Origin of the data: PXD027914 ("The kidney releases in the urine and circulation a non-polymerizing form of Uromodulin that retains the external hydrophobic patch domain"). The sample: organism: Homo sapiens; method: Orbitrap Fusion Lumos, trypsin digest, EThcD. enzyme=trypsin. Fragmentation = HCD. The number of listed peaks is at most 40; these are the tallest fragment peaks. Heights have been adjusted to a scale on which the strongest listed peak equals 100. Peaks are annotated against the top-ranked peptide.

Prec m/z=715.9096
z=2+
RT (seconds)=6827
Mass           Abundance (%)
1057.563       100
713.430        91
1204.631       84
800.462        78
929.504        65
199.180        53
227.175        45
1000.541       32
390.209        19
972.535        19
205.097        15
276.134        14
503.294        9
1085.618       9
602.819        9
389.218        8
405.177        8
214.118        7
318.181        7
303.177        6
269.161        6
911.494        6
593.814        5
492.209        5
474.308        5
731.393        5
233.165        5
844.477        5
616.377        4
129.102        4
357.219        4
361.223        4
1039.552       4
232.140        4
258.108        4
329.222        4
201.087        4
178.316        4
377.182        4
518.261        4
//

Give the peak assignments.
y11: 1057.563
y7: 713.430
y12: 1204.631
y8: 800.462
y9: 929.504
a2: 199.180
b2: 227.175
y10: 1000.541
y4: 390.209
FG internal: 205.097
FGA internal: 276.134
y5: 503.294
y12^2: 602.819
LFGA internal: 389.218
FGAE internal: 405.177
LFG internal: 318.181
y3: 303.177
y9-H2O: 911.494
y12-H2O^2: 593.814
y6: 616.377
y7^2: 357.219
y11-H2O: 1039.552
y2: 232.140
GAE internal: 258.108
AE internal: 201.087

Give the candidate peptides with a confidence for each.
LLFGAESPLLSAGR
Match probability: 90%

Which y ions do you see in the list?
y2, y3, y4, y5, y6, y7, y8, y9, y10, y11 and y12.